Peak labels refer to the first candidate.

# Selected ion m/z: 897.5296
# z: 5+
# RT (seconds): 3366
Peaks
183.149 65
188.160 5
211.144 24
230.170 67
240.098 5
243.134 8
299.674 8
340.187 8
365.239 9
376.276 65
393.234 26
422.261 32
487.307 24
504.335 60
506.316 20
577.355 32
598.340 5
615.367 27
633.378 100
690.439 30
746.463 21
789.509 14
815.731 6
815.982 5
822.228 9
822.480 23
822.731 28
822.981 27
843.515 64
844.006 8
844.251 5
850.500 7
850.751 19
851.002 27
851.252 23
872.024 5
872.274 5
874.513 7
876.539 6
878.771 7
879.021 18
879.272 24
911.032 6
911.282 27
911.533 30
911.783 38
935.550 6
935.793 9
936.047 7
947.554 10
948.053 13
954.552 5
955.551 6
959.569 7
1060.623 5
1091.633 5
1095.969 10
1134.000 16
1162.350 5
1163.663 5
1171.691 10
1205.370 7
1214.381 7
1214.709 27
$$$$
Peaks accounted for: 376.276 y1 +K(tmt), 504.335 y2 +Q, 633.378 y3 +E, 746.463 y4 +I, 843.515 y5 +P, 422.261 y5^2+, 393.234 b1 +(tmt)-Y, 506.316 b2 +I, 577.355 b3 +A, 690.439 b4 +I, 789.509 b5 +V, 876.539 b6 +S, 947.554 b13^2+, 1095.969 b23^3+, 1214.381 b26^3+ +LLE, 487.307 y2-17, 615.367 y3-18, 954.552 y6-18, 959.569 b7-18, 1060.623 b8-18, 874.513 b12-17^2+, 365.239 a1, 183.149 internal PI-28, 211.144 internal PI, 243.134 internal EI, 340.187 internal LEP, 230.170 intact tag, 948.053 b13^2+ 13C, 1214.709 b26^3+ 13C
Best hit: (tmt)-YIAIVSTTVETK(tmt)EPEK(tmt)EIRPALELLEPIEQK(tmt)
Est. probability: 90%
Molecular formula: C193[13C]16H348N42[15N]4O60
Calculated mass: 4482.6012 Da
Backbone bonds with an ion: 13 of 30
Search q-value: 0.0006

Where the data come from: Sample source (organism): Mus musculus. Sample conditions: strain: C57BL/6 background; material: tibialis anterior muscle; health: mixed: healthy and Duchenne muscular dystrophy models; time: 16 weeks of age; multiplexed genotypes: wild type, mdx, mdx52 (3 mice each); fraction: IEF fraction 60. The protease used was trypsin. Measured on Q Exactive (HCD).